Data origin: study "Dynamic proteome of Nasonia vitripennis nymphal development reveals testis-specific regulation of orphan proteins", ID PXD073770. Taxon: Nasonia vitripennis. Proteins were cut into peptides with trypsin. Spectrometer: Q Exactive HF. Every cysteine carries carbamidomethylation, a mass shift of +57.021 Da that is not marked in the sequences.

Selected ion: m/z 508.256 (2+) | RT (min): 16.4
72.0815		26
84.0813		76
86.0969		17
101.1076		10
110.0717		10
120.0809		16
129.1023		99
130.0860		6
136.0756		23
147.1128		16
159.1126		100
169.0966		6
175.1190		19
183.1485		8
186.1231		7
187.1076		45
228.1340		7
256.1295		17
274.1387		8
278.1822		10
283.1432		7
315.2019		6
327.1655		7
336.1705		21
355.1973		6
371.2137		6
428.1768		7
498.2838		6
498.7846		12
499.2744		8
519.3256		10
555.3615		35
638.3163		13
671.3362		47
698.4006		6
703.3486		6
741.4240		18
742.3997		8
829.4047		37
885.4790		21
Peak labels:
147.11  y1 +K
315.20  y3 +AP
671.34  y7
336.17  y7++
829.40  y9 +SA
187.11  b2 +SV
274.14  b3 +S
129.10  y1-H2O
130.09  y1-NH3
169.10  b2-H2O
256.13  b3-H2O
327.17  b4-H2O
159.11  a2
355.20  int. VSAP
428.18  int. PSGDA
72.08  V immonium
84.08  K-NH3 immonium
101.11  K immonium
Candidate: SVSAPSGDAPK, probability 0.99
PTMs: none | Chemical formula: C42H70N12O17 | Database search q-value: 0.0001 | From protein: Dihydrolipoamide acetyltransferase component of pyruvate dehydrogenase complex (A0A7M7IP70) | Residues: 342-352 | Protein's organism: Nasonia vitripennis